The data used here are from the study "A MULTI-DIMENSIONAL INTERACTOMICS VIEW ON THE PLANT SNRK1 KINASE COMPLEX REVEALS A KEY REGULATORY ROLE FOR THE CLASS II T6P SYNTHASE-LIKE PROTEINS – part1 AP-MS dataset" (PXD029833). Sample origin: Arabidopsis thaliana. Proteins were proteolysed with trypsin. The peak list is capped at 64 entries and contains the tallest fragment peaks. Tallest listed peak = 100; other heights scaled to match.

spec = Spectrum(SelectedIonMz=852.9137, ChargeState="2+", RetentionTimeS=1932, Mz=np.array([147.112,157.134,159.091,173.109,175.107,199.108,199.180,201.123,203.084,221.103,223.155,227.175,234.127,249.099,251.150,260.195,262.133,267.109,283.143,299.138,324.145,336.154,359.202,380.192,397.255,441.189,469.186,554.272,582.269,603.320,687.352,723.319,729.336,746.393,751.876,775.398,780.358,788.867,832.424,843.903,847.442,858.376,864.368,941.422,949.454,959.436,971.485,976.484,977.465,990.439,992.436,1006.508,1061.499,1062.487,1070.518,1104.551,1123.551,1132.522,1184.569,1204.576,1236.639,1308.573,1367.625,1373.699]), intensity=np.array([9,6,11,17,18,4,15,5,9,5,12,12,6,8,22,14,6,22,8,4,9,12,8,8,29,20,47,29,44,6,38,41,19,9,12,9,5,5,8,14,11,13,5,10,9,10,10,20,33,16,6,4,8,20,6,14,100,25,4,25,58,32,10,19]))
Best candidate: AMEHLFETYWHLK (prob. 0.99)
Formula: C81H113N19O20S
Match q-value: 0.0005
Neutral mass: 1703.813 Da
Peptide ends: one end was not made by the enzyme
Residues whose order the peaks leave open: A1-M2, Y9-W10
Ions assigned:
147.11 y1
260.20 y2
397.26 y3
746.39 y5
847.44 y6
976.48 y7
1123.55 y8
1236.64 y9
1373.70 y10
687.35 y10++
751.88 y11++
203.08 b2
469.19 b4
582.27 b5
729.34 b6
858.38 b7
959.44 b8
1308.57 b10
723.32 b11++
941.42 b8-H2O
441.19 a4
554.27 a5
843.90 p-H2O++
223.16 int HL-CO
249.10 int EH-H2O
251.15 int HL
267.11 int EH
324.15 int WH
380.19 int EHL
159.09 immonium W